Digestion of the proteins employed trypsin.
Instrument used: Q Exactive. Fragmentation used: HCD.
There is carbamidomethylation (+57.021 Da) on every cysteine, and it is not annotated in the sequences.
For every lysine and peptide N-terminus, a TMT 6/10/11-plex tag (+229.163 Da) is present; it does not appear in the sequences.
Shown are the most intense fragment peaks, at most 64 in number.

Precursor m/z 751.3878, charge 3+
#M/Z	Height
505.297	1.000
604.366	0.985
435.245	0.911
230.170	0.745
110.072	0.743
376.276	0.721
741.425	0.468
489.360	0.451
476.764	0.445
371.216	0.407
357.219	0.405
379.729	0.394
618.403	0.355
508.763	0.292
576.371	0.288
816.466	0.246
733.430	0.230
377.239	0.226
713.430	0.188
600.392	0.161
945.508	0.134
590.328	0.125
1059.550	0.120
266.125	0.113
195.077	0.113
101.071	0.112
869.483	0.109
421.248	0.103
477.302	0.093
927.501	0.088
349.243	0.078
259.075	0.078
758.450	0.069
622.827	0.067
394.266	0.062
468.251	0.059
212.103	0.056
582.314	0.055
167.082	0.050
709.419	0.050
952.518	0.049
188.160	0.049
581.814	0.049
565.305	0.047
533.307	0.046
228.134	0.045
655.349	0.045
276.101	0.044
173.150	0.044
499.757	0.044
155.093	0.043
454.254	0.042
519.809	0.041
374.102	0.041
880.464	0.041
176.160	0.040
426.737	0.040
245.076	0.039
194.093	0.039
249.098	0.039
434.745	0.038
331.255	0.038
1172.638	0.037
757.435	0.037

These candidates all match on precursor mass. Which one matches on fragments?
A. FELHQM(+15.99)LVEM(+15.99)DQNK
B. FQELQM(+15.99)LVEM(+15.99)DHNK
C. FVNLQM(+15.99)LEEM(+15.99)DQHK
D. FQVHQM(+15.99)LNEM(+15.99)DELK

Answer: D
Matches (b and y ions) = 2 for A, 3 for B, 2 for C and 14 for D.

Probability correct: 0.99
Identified fragments: 376.276 = y1+ +K, 489.360 = y2+ +L, 618.403 = y3+ +E, 733.430 = y4+ +D, 880.464 = y5+ +M(+15.99), 377.239 = b1+ +F, 505.297 = b2+ +Q, 604.366 = b3+ +V, 741.425 = b4+ +H, 371.216 = b4++, 869.483 = b5+ +Q, 435.245 = b5++, 508.763 = b6++ +M(+15.99), 565.305 = b7++ +L, 600.392 = y3-H2O+, 816.466 = y5-CH4SO+, 945.508 = y6-CH4SO+, 1059.550 = y7-CH4SO+, 1172.638 = y8-CH4SO+, 952.518 = b6-CH4SO+, 499.757 = b6-H2O++, 349.243 = a1+, 477.302 = a2+, 576.371 = a3+, 713.430 = a4+, 228.134 = int(QV), 245.076 = int(DE), 266.125 = int(HQ), 276.101 = int(QM(+15.99)), 101.071 = immonium Q, 110.072 = immonium H, 230.170 = cleaved tag